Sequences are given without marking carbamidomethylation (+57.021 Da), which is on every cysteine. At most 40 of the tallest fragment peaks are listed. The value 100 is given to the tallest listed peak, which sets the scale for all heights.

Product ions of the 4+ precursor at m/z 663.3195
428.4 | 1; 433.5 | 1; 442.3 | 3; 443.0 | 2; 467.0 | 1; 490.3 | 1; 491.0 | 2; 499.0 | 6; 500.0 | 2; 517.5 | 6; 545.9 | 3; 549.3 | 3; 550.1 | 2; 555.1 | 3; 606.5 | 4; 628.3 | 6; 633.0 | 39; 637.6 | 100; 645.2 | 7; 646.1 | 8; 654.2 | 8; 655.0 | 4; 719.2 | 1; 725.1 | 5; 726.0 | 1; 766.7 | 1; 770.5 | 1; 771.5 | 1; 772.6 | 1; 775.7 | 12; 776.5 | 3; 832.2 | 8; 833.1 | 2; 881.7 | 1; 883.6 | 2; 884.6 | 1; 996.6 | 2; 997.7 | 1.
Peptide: no reliable match
Precursor neutral mass: 2649.249 Da

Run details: Source species: Saccharomyces cerevisiae. Experimental condition: material: Snf2-GFP affinity purification; extract: GFP nanobody pull-down, in-gel trypsin digest. Protease used: trypsin. Spectrometer: Orbitrap Fusion. Fragment masses are of low resolution, good to about 0.5 m/z.